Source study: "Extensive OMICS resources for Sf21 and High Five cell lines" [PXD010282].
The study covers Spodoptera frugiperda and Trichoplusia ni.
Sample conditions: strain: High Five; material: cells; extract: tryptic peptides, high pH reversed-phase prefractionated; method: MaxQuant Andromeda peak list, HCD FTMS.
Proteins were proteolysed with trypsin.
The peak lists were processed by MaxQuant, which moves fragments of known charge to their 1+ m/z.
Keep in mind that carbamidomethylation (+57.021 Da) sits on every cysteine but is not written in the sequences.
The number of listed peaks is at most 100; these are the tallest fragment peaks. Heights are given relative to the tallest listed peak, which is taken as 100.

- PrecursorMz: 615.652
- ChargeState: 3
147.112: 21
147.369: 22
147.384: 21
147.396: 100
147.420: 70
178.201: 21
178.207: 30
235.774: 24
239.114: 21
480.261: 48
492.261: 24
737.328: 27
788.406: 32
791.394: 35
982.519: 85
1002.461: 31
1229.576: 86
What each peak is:
147.112: y1
239.114: b2
480.261: b4
788.406: y7
791.394: b15-H2O++
982.519: y9
Possible sequences: {"HTLQPQASPPHSGNFVK": 0.90}
Mods: none
Share of listed intensity explained: 35%
Backbone bonds with an ion: 5 of 16
Residues whose order the peaks leave open: H1-T2, L3-Q4, P5-S8, H11-V16